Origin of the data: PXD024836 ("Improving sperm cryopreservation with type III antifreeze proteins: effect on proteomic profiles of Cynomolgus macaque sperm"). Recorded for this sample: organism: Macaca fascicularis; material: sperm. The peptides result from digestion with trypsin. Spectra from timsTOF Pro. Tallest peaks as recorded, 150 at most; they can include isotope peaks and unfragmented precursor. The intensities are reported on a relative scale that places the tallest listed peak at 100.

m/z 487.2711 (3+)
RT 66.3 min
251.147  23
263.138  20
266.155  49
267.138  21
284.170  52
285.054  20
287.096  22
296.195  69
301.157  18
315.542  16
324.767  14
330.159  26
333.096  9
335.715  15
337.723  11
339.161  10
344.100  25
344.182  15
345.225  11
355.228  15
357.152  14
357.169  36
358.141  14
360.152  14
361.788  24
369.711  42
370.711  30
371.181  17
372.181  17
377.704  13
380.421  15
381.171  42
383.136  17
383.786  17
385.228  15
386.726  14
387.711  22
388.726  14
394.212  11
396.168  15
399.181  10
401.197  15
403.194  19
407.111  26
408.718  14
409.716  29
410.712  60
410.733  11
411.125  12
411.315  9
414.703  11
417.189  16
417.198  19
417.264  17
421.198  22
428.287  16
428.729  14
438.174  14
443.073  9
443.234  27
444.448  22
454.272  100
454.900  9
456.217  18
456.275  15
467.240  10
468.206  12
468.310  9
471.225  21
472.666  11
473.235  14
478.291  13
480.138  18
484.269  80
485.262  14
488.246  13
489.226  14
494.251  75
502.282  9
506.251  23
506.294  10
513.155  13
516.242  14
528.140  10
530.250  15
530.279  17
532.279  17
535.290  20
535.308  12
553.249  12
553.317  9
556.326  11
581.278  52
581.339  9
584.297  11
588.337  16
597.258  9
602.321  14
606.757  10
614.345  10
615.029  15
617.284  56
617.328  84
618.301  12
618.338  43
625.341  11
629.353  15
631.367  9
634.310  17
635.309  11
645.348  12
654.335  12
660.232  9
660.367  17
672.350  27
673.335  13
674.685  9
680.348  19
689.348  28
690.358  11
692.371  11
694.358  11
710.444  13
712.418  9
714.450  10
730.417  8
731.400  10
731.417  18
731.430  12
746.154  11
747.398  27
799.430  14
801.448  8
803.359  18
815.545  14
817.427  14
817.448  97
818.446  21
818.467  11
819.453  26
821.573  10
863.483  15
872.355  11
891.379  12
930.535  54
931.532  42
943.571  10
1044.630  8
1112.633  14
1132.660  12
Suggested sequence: SELSLLSLYGIHK
Confidence: 0.99
Modified residues: none; Chemical formula: C67H110N16O20; Precursor error: -11.5 ppm; Bond coverage: 8 of 12; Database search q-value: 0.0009; Observed mass: 1458.791 Da; Termini: one end was not made by the enzyme; Order taken from the database: S1-L3, G10-I11, H12-K13
Ions assigned:
  267.138 y2-NH3
  284.170 y2
  330.159 b3
  399.181 b4-H2O
  417.198 b4
  454.272 y4
  502.282 a5
  530.279 b5
  617.328 y5
  625.341 b6-H2O
  730.417 y6
  799.430 y7-H2O
  817.448 y7
  818.446 y7 iso1
  930.535 y8
  931.532 y8 iso1
  1112.633 y10-H2O